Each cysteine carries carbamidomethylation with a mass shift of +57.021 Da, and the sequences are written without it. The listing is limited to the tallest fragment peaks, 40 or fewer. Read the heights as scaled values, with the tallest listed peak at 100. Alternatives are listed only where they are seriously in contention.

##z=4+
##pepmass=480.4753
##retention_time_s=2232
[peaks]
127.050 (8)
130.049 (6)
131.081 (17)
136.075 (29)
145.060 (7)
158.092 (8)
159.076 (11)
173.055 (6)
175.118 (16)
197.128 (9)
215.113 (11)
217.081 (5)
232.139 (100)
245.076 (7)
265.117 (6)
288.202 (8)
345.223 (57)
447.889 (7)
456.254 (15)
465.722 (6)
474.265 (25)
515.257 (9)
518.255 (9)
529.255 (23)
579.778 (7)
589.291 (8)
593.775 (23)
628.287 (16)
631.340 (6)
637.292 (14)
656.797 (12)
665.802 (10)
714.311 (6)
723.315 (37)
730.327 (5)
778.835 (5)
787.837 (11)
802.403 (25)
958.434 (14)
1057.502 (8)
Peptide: GDYTHRVEVESGDEIGR (0.99)
Chemical formula: C79H123N25O31
Intensity explained: 79%
Bonds covered: 11 of 16
Interpreted peaks: imm. Y at 136.075 | a2 at 145.060 | y1-NH3 at 158.092 | b2 at 173.055 | y1 at 175.118 | y2-NH3 at 215.113 | internal ES at 217.081 | y2 at 232.139 | internal DE at 245.076 | internal YT at 265.117 | y3 at 345.223 | y4-H2O at 456.254 | y4 at 474.265 | b9++ at 529.255 | y5 at 589.291 | b10++ at 593.775 | b11-H2O++ at 628.287 | b11++ at 637.292 | b12-H2O++ at 656.797 | b12++ at 665.802 | b13-H2O++ at 714.311 | b13++ at 723.315 | b6 at 730.327 | b14-H2O++ at 778.835 | b14++ at 787.837 | b8 at 958.434 | b9 at 1057.502

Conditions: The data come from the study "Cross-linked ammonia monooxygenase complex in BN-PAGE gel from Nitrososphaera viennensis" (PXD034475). The sample material stems from Nitrososphaera viennensis EN76. Membranes from ultracentrifugation, DDM extraction, BN-PAGE; AMO band cut and cross-linked in-gel with DSSO, trypsin digestion; nano-LC (UltiMate 3000 RSLC) on Q Exactive HF-X, with or without FAIMS at CV -40/-55/-70 V. The sample: strain: EN76; material: membrane protein complex (ammonia monooxygenase band); treatment: DSSO cross-linking; medium: freshwater medium with ammonium chloride and pyruvate, continuous culture; extract: DDM membrane extract, BN-PAGE band 7. The protease used was trypsin. Fragmentation by HCD.